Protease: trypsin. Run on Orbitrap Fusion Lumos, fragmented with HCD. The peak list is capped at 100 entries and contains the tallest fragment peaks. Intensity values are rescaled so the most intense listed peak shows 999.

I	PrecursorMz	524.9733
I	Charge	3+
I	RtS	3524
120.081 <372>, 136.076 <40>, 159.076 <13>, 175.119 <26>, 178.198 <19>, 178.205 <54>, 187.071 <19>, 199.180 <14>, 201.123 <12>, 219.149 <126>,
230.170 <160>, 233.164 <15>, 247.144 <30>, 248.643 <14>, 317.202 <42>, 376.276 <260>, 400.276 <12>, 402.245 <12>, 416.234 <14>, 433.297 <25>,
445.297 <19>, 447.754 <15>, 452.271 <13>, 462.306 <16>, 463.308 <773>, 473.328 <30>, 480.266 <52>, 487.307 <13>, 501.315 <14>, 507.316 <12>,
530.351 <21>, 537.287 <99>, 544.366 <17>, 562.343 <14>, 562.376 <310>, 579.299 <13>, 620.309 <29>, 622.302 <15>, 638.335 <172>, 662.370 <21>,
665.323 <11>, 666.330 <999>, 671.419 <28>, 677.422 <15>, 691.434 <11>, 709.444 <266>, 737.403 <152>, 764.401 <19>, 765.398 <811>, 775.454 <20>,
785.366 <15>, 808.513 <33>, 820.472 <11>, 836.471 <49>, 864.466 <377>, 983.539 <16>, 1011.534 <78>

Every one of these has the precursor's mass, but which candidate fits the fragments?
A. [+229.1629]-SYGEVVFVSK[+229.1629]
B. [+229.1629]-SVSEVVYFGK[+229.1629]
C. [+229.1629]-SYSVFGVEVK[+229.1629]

Answer: A
The counts of b and y ions that match are 12 for A, 3 for B and 3 for C.

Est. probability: 0.99
Annotated peaks: {"666.330": "b4", "765.398": "b5", "463.308": "y2", "864.466": "b6", "120.081": "immonium F", "562.376": "y3", "709.444": "y4", "376.276": "y1", "638.335": "a4", "230.170": "intact tag", "737.403": "a5", "219.149": "int. VF-CO", "537.287": "b3", "1011.534": "b7", "480.266": "b2", "836.471": "a6", "317.202": "b1", "136.076": "immonium Y", "808.513": "y5", "247.144": "int. VF", "445.297": "y2-H2O", "187.071": "int. GE", "544.366": "y3-H2O", "983.539": "a7", "159.076": "int. GE-CO", "452.271": "a2", "691.434": "y4-H2O"}